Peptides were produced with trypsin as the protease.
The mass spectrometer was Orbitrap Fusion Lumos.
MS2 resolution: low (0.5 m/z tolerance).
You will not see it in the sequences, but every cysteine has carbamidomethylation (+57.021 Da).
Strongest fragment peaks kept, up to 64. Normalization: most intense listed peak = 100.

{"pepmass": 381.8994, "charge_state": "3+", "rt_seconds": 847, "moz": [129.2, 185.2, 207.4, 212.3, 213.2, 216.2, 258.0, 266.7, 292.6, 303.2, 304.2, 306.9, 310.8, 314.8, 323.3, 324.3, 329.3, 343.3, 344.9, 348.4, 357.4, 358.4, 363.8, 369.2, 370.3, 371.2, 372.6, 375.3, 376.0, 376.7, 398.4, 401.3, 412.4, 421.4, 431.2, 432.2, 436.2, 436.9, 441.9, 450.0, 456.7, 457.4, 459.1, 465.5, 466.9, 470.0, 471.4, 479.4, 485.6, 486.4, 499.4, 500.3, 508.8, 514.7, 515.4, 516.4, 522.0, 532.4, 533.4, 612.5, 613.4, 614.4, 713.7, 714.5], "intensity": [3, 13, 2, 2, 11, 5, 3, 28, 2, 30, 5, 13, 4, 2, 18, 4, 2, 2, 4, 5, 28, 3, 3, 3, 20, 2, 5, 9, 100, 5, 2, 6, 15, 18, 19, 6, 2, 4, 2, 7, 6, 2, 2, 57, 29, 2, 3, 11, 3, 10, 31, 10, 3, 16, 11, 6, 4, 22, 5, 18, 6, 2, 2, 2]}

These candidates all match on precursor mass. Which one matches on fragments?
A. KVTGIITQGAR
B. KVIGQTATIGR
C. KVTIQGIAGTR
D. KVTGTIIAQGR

Select A (KVTGIITQGAR).

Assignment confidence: 0.99
Annotation: y(5)²⁺ = 266.7, y(3) = 303.2, b(6)²⁺ = 306.9, y(6)²⁺ = 323.3, b(7)²⁺ = 357.4, precursor-H2O³⁺ = 376.0, b(8)-H2O²⁺ = 412.4, b(8)²⁺ = 421.4, y(4) = 431.2, y(4)+i = 432.2, b(5) = 499.4, b(5)+i = 500.3, y(5) = 532.4, y(5)+i = 533.4, b(6) = 612.5, b(6)+i = 613.4